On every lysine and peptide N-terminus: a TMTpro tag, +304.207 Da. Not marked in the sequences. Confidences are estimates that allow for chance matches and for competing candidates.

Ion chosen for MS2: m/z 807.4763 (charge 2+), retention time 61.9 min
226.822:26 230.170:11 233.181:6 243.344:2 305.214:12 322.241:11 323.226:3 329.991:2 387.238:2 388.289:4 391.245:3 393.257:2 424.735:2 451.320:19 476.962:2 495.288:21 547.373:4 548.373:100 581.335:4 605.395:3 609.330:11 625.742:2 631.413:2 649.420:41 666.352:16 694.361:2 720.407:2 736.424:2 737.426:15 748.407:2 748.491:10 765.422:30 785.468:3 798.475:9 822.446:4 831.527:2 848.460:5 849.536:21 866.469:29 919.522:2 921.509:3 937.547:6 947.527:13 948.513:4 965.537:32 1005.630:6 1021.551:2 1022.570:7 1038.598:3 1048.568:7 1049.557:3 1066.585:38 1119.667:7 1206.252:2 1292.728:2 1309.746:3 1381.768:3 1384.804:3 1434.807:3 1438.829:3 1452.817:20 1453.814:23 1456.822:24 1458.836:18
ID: W[+3.9949]NGVTVTPK
Match probability: 0.90
PTMs: oxidation to kynurenine on W1 | Molecular formula: C61[13C]14H122N14[15N]4O20 | Intensity explained: 68% | Cleavages seen: 8 of 8 | Order not shown by the fragments: none
Marked peaks: [(305.214, "tag ion"), (451.320, "y1"), (495.288, "b1"), (548.373, "y2"), (581.335, "a2"), (609.330, "b2"), (631.413, "y3-H2O"), (649.420, "y3"), (666.352, "b3"), (737.426, "a4"), (748.491, "y4"), (765.422, "b4"), (798.475, "precursor-H2O^2"), (831.527, "y5-H2O"), (848.460, "b5-H2O"), (849.536, "y5"), (866.469, "b5"), (937.547, "a6"), (947.527, "b6-H2O"), (948.513, "b6-NH3"), (965.537, "b6"), (1005.630, "y7"), (1048.568, "b7-H2O"), (1049.557, "b7-NH3"), (1066.585, "b7"), (1119.667, "y8")]

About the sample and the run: Peptides were produced with trypsin as the protease. Spectra from Orbitrap Fusion Lumos.